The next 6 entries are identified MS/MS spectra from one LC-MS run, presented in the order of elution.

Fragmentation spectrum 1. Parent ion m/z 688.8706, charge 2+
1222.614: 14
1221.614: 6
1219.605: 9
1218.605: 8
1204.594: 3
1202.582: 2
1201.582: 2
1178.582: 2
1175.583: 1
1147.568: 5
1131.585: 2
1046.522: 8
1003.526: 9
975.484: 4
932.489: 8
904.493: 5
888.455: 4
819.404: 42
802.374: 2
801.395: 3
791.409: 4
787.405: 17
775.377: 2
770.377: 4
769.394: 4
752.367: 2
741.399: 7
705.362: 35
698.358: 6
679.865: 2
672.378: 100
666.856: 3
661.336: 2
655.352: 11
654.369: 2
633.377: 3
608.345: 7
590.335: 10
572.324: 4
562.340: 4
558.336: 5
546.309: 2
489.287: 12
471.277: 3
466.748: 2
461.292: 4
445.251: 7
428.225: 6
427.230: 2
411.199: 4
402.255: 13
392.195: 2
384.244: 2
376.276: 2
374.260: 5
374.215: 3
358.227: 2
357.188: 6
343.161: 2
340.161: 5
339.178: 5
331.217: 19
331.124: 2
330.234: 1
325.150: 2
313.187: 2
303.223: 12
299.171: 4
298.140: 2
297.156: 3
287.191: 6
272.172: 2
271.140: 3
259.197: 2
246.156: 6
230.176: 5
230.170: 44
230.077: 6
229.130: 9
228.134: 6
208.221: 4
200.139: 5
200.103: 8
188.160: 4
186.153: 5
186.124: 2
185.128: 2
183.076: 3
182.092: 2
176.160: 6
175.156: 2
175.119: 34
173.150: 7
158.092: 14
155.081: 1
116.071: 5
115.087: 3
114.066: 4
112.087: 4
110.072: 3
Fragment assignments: 175.12 y1 +R, 246.16 y2 +A, 374.22 y3 +Q, 445.25 y4 +A, 558.34 y5 +I, 672.38 y6 +N, 787.41 y7 +N[Deamidated], 888.46 y8 +T, 975.48 y9 +S, 1046.52 y10 +A, 331.22 b1 +[TMT6plex]-T, 402.26 b2 +A, 489.29 b3 +S, 590.34 b4 +T, 705.36 b5 +N[Deamidated], 819.40 b6 +N, 932.49 b7 +I, 1003.53 b8 +A, 1131.59 b9 +Q, 158.09 y1-NH3, 229.13 y2-NH3, 357.19 y3-NH3, 428.23 y4-NH3, 655.35 y6-NH3, 770.38 y7-NH3, 384.24 b2-H2O, 471.28 b3-H2O, 572.32 b4-H2O, 801.40 b6-H2O, 802.37 b6-NH3, 303.22 a1, 374.26 a2, 461.29 a3, 562.34 a4, 791.41 a6, 904.49 a7, 679.87 precursor-H2O++, 185.13 internal IA, 200.10 internal AQ, 200.14 internal NI-CO, 228.13 internal NI, 230.08 internal N[Deamidated]N, 271.14 internal AQA, 299.17 internal NIA, 313.19 internal IAQ, 331.12 internal TN[Deamidated]N, 343.16 internal N[Deamidated]NI, 427.23 internal NIAQ, 112.09 imm(R-NH3), 230.17 whole tag
Match: [TMT6plex]-TASTN[Deamidated]NIAQAR (prob. 99%)

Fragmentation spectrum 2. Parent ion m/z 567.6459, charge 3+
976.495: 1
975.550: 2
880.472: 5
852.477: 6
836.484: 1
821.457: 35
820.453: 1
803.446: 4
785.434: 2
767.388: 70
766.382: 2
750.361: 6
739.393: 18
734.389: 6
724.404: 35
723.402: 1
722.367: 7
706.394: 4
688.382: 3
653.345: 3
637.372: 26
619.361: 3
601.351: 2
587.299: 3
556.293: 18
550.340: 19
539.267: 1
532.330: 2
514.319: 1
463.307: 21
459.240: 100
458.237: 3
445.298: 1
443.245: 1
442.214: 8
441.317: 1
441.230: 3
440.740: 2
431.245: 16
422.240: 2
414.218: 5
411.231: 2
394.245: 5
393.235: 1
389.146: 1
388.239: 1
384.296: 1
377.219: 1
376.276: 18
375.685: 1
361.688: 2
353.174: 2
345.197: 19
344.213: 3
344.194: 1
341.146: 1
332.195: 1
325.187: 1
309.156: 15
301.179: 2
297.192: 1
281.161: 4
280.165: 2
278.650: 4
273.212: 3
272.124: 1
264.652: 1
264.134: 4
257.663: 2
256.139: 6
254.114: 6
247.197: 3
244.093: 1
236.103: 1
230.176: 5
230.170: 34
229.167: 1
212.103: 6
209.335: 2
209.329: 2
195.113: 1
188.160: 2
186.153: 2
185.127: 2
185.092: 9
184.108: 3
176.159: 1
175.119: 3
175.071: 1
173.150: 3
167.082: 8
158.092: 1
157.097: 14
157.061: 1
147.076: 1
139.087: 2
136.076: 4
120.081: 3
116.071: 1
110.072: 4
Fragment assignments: 376.28 y1 +K[TMT6plex], 463.31 y2 +S, 550.34 y3 +S, 637.37 y4 +S, 724.40 y5 +S, 821.46 y6 +P, 411.23 y6++, 345.20 b1 +[TMT6plex]-D, 459.24 b2 +N, 556.29 b3 +P, 653.35 b4 +P, 767.39 b5 +N, 880.47 b6 +I, 445.30 y2-H2O, 532.33 y3-H2O, 619.36 y4-H2O, 706.39 y5-H2O, 803.45 y6-H2O, 441.23 b2-H2O, 442.21 b2-NH3, 539.27 b3-NH3, 750.36 b5-NH3, 431.25 a2, 739.39 a5, 852.48 a6, 147.08 internal SS-CO, 157.06 internal SS-H2O, 157.10 internal PS-CO, 167.08 internal PS-H2O, 175.07 internal SS, 184.11 internal NP-CO, 185.09 internal PS, 195.11 internal PP, 212.10 internal NP, 254.11 internal PSS-H2O, 272.12 internal PSS, 309.16 internal NPP, 325.19 internal PNI, 422.24 internal PPNI, 230.17 whole tag
Match: [TMT6plex]-DNPPNIPSSSSK[TMT6plex] (prob. 99%)

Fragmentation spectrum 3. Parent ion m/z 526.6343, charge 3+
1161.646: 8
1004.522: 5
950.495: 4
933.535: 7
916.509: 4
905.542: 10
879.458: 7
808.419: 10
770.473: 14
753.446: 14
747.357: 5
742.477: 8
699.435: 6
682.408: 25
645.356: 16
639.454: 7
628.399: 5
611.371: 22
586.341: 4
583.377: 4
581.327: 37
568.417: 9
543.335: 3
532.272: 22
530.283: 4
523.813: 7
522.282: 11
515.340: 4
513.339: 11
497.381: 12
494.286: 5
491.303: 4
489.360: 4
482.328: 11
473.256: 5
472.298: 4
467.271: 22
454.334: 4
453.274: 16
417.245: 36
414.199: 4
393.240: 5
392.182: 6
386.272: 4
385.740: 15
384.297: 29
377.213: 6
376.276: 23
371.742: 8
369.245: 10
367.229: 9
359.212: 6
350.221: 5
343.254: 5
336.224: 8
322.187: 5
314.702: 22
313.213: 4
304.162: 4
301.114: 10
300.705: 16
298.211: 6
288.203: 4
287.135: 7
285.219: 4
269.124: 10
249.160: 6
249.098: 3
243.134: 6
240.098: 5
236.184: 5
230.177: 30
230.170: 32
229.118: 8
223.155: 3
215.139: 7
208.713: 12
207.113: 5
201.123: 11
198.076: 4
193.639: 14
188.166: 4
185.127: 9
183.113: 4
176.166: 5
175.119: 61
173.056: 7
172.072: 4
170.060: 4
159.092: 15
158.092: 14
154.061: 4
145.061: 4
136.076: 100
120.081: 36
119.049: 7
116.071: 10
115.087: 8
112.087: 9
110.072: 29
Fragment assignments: 175.12 y1 +R, 304.16 y2 +Q[Deamidated], 417.25 y3 +L, 532.27 y4 +D, 645.36 y5 +L, 808.42 y6 +Y, 879.46 y7 +A, 950.50 y8 +A, 386.27 b1 +[TMT6plex]-R, 193.64 b1++, 628.40 b3 +LE, 314.70 b3++, 699.44 b4 +A, 350.22 b4++, 770.47 b5 +A, 385.74 b5++, 933.54 b6 +Y, 467.27 b6++, 523.81 b7++ +L, 1161.65 b8 +D, 581.33 b8++, 158.09 y1-NH3, 287.14 y2-NH3, 482.33 b2-NH3, 611.37 b3-NH3, 682.41 b4-NH3, 753.45 b5-NH3, 916.51 b6-NH3, 742.48 a5, 905.54 a6, 201.12 internal LD-CO, 215.14 internal LE-CO, 229.12 internal LD, 243.13 internal LE, 392.18 internal YLD, 112.09 imm(R-NH3), 136.08 imm(Y), 230.17 whole tag
Match: [TMT6plex]-RLEAAYLDLQ[Deamidated]R (prob. 99%)

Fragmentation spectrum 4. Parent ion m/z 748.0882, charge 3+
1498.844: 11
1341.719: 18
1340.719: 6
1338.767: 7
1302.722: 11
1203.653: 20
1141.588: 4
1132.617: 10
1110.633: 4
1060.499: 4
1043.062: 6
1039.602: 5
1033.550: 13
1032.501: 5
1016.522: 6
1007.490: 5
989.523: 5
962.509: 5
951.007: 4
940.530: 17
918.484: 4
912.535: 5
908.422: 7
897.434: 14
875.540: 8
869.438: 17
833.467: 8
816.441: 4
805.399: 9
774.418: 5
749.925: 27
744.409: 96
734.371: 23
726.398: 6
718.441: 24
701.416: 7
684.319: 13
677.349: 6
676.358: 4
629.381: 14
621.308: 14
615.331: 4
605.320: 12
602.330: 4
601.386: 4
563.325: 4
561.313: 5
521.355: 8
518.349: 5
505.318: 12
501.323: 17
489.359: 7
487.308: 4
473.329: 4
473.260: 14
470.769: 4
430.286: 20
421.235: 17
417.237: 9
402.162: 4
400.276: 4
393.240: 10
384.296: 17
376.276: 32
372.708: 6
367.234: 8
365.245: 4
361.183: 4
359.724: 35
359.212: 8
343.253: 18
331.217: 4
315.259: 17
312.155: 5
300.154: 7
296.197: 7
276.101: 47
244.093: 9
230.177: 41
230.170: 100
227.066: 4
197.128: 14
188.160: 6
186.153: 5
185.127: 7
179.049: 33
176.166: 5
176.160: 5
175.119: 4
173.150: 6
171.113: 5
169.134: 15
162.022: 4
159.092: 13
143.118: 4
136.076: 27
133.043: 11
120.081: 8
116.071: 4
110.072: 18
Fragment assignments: 376.28 y1 +K[TMT6plex], 505.32 y2 +E, 331.22 y3++ +R, 718.44 y4 +G, 359.72 y4++, 833.47 y5 +D, 417.24 y5++, 962.51 y6 +E, 1033.55 y7 +A, 1132.62 y8 +V, 1203.65 y9 +A, 602.33 y9++, 1302.72 y10 +V, 1498.84 y12 +PV, 749.93 y12++, 343.25 b1 +[TMT6plex]-L, 430.29 b2 +S, 501.32 b3 +A, 629.38 b4 +Q, 744.41 b5 +D, 940.53 b7 +PV, 1039.60 b8 +V, 1110.63 b9 +A, 487.31 y2-H2O, 701.42 y4-NH3, 816.44 y5-NH3, 1016.52 y7-NH3, 726.40 b5-H2O, 315.26 a1, 473.33 a3, 601.39 a4, 912.54 a7, 296.20 internal PVV, 300.15 internal VAE, 312.16 internal DPV, 367.23 internal PVVA, 402.16 internal SAQD, 230.17 whole tag
Match: [TMT6plex]-LSAQDPVVAVAEDGREK[TMT6plex] (prob. 99%)

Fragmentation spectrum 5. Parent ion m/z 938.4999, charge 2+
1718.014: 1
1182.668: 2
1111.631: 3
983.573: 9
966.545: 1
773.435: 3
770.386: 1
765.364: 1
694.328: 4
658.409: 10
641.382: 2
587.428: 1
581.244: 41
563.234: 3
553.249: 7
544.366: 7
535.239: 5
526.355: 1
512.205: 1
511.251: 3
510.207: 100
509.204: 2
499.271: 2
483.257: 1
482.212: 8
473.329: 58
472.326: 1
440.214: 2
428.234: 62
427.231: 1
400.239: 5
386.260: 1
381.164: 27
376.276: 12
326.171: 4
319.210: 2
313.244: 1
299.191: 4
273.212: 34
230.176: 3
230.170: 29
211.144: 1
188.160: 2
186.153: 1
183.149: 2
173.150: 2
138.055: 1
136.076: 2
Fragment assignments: 376.28 y1 +K[TMT6plex], 473.33 y2 +P, 544.37 y3 +A, 658.41 y4 +N, 773.44 y5 +D, 983.57 y7 +PL, 1111.63 y9 +GA, 1182.67 y10 +A, 381.16 b1 +[TMT6plex]-C[Trioxidation], 510.21 b2 +E, 581.24 b3 +A, 694.33 b4 +L, 765.36 b5 +A, 526.36 y3-H2O, 641.38 y4-NH3, 966.55 y7-NH3, 563.23 b3-H2O, 482.21 a2, 553.25 a3, 183.15 internal PL-CO, 211.14 internal PL, 326.17 internal PLD, 440.21 internal PLDN, 511.25 internal PLDNA, 230.17 whole tag
Match: [TMT6plex]-C[Trioxidation]EALAGAPLDNAPK[TMT6plex] (prob. 90%)

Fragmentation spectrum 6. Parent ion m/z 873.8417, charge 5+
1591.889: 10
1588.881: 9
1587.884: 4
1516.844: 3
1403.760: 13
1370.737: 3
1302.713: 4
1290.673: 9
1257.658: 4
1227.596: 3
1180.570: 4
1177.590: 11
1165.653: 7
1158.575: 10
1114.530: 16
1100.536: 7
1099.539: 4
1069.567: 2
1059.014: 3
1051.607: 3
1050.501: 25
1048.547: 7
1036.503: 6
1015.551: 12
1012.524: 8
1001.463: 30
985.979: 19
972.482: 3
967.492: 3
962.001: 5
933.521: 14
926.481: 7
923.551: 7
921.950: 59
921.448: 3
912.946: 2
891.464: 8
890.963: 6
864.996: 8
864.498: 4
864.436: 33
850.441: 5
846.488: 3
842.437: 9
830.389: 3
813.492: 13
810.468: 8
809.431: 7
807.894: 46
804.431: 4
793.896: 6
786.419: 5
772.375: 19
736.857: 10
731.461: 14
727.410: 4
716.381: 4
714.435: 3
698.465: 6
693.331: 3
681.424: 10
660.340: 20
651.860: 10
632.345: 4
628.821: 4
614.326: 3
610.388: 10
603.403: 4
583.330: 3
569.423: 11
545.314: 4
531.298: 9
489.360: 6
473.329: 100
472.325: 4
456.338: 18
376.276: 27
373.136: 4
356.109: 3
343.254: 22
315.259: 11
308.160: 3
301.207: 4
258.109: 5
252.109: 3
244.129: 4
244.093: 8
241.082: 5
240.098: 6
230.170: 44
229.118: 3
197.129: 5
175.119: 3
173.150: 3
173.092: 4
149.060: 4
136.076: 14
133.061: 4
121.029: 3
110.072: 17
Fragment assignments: 376.28 y1 +K[TMT6plex], 473.33 y2 +P, 610.39 y3 +H, 681.42 y4 +A, 810.47 y5 +E, 923.55 y6 +L, 1051.61 y7 +Q, 1165.65 y8 +N, 583.33 y8++, 1302.71 y9 +H, 651.86 y9++, 716.38 y10++ +E, 809.43 y12++ +SV, 890.96 y13++ +Y, 926.48 y14++ +A, 962.00 y15++ +A, 1012.52 y16++ +T, 301.21 b1 +[TMT6plex]-A, 531.30 b3 +TE, 660.34 b4 +E, 1001.46 b7 +PED, 1100.54 b8 +V, 628.82 b9++ +R, 736.86 b11++ +SE, 772.38 b12++ +A, 807.89 b13++ +A, 864.44 b14++ +L, 921.95 b15++ +D, 985.98 b16++ +Q, 1050.50 b17++ +E, 1114.53 b18++ +Q, 912.95 b15-H2O++, 632.35 a4, 173.09 internal TA, 229.12 internal LD, 240.10 internal QE-H2O, 244.09 internal DQ, 244.13 internal TAA, 252.11 internal HN, 258.11 internal QE, 373.14 internal DQE, 110.07 imm(H), 136.08 imm(Y), 230.17 whole tag, 891.46 y13++ M+1
Match: [TMT6plex]-ATEEPEDVRSEAALDQEQITAAYSVEHNQLEAHPK[TMT6plex] with an M+1 precursor (prob. 99%)

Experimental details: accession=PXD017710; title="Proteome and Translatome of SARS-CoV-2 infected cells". Sample from Homo sapiens. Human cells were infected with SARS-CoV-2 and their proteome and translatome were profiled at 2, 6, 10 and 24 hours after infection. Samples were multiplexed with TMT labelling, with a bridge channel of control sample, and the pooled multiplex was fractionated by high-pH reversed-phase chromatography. Conditions of this sample: run type: fraction series; material: cells; fraction: 3. Peptides were generated by digestion with trypsin. These are HCD spectra acquired on Q Exactive HF.